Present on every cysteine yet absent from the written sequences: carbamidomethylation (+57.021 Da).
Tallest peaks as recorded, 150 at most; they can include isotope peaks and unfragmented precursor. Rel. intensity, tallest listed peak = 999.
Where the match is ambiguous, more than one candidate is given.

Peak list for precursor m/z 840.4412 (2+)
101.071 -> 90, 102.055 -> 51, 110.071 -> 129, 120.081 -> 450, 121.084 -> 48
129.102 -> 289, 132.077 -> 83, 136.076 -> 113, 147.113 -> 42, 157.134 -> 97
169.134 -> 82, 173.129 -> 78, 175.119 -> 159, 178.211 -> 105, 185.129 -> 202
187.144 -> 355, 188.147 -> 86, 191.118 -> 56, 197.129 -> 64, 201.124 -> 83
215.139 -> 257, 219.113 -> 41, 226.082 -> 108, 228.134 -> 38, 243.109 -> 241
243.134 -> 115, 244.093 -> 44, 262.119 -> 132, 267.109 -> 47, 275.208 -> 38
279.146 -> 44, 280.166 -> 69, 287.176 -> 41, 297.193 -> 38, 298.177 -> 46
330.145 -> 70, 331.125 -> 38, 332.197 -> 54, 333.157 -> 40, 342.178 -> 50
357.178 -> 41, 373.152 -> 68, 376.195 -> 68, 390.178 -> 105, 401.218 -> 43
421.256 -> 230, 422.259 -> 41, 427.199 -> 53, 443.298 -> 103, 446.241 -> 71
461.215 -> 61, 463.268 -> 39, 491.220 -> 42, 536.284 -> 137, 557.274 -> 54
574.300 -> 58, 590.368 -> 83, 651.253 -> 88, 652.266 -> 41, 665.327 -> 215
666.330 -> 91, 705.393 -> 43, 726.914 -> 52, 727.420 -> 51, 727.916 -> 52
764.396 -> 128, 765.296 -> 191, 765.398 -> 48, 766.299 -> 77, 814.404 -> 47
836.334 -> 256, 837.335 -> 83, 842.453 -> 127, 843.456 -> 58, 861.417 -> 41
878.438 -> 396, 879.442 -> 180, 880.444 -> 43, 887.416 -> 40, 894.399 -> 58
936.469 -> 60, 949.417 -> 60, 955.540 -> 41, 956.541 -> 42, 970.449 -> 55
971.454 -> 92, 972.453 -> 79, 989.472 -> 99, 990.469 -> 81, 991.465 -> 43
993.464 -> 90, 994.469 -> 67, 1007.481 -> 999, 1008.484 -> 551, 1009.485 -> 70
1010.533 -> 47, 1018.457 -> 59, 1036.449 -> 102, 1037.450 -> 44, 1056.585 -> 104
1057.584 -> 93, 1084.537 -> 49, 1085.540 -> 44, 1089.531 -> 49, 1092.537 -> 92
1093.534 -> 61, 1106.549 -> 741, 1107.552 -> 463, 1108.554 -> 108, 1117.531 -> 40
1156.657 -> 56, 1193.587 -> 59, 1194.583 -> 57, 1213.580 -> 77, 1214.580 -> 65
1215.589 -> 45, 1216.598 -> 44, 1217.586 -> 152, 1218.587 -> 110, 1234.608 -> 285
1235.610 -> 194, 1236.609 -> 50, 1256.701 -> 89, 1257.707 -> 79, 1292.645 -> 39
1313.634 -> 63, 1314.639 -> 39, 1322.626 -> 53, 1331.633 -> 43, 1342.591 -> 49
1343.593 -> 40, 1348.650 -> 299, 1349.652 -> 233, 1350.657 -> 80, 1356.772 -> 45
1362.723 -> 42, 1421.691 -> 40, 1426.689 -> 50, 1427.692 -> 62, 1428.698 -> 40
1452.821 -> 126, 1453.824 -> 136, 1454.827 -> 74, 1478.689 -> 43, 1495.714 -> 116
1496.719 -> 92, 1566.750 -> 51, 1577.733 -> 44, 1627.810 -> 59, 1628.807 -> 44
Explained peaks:
mz,ion
129.102,y1-H2O
1234.608,b11
665.327,b12-H2O++
185.129,b2
1235.610,b11 iso1
1217.586,b11-NH3
1218.587,b11-NH3 iso1
390.178,b7++
989.472,b9-NH3
157.134,a2
651.253,b6
990.469,b9-NH3 iso1
574.300,y5
332.197,y3
557.274,y5-NH3
102.055,E immonium
1236.609,b11 iso2
991.465,b9-NH3 iso2
147.113,y1
652.266,b6 iso1
Interpretation: AILDAS[Phospho]KINVELANK picked at isotope +1, probability 0.80 or AILDAS[Phospho]KIN[Deamidated]VELANK, probability 0.05
Deamidation and a 13C precursor both add about 1 Da.
Precursor neutral mass: 1678.868 Da (M+1 peak)

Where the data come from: Sample source (organism): Borreliella burgdorferi. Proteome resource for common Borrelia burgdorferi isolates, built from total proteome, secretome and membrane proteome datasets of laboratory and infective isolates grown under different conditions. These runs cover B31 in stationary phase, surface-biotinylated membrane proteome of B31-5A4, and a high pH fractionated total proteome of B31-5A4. Sample conditions: run type: fraction series; strain: B31-5A4; extract: total proteome, high pH reversed-phase fractionation; fraction: fraction 1.